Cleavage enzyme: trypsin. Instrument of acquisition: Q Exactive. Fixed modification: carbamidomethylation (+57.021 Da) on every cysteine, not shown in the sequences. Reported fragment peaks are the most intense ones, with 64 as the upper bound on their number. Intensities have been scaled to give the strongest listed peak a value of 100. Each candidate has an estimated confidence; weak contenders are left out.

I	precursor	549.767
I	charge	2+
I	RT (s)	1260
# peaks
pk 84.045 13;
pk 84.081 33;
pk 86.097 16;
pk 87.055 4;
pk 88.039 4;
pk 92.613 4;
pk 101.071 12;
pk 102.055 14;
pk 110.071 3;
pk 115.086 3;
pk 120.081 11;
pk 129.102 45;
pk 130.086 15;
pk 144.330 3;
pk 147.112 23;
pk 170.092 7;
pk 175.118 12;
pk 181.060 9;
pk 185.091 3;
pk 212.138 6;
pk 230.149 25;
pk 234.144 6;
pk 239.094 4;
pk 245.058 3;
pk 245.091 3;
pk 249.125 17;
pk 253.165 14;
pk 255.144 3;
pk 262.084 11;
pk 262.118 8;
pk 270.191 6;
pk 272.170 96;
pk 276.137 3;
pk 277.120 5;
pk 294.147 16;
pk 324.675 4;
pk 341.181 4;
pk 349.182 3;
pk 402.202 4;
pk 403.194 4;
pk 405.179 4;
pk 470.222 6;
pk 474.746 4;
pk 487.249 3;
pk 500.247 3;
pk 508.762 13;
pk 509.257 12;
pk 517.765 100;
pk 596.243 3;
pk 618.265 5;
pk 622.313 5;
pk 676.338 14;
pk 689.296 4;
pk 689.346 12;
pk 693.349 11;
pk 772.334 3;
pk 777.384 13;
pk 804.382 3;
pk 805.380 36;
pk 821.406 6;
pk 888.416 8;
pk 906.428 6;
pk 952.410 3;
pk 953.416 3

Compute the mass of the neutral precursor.
The calculation (m/z − 1.00728) × 2 returns 1097.519 Da.

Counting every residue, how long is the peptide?
8 amino acid residues.

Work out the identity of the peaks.
147.11 y1+ | 294.15 y2+ | 270.19 b2+ | 676.34 b5+ | 805.38 b6+ | 403.19 b6++ | 952.41 b7+ | 129.10 y1-H2O+ | 130.09 y1-NH3+ | 230.15 y2-CH4SO+ | 276.14 y2-H2O+ | 277.12 y2-NH3+ | 405.18 y3-H2O+ | 487.25 y4-CH4SO+ | 253.17 b2-NH3+ | 888.42 b7-CH4SO+ | 777.38 a6+ | 517.77 p-CH4SO++ | 84.05 E-H2O immonium | 84.08 K-NH3 immonium | 86.10 L/I immonium | 88.04 D immonium | 101.07 Q immonium | 102.06 E immonium | 953.42 b7+ isotope

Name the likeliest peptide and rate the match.
IRYDQEM[Oxidation]K, 0.99

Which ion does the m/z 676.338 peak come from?
The peak at m/z 676.338 is b5+: the first 5 residues (IRYDQ), charge 1+.

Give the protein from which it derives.
High mobility group protein B2 (HMGB2, A0A671UQI4), residues 68 to 75.